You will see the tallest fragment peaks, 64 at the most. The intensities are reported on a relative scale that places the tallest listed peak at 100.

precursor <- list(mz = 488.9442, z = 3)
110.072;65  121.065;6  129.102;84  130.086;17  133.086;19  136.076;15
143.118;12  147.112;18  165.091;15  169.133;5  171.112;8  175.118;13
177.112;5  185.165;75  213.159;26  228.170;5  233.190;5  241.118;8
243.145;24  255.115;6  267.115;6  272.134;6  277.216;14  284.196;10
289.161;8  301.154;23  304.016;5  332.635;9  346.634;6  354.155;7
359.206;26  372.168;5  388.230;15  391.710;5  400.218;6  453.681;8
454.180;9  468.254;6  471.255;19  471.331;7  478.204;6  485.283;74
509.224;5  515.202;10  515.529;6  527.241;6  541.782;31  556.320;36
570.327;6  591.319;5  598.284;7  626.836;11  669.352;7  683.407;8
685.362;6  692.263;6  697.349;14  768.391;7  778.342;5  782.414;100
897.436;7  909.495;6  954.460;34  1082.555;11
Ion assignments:
ion	m/z
internal-VA-CO	143.118
internal-VA	171.112
y1+	175.118
a2+	185.165
b2+	213.159
internal-VK	228.170
y4++	243.145
y2-NH3+	272.134
b3+	284.196
y2+	289.161
y3+	388.230
y7++	391.710
internal-VKGD	400.218
y4-NH3+	468.254
y4+	485.283
y10++	541.782
y5+	556.320
y11++	591.319
y12++	626.836
b7+	683.407
y6+	685.362
y7+	782.414
y8+	897.436
b9+	909.495
y9+	954.460
y10+	1082.555
Best match: IVAVKGDPEAPVNR (prob. 99%)
PTMs: none | Calculated monoisotopic mass: 1463.8096 Da | Explained intensity: 52% | Bond coverage: 12 of 13 | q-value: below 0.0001 | From protein: Nitrate reductase (napA, A0AAI8QH72)

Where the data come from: Sample: Helicobacter cinaedi CCUG 18818 = ATCC BAA-847. Recorded for this sample: strain: ATCC BAA-847. Enzyme: trypsin. Spectra were acquired on Q Exactive HF.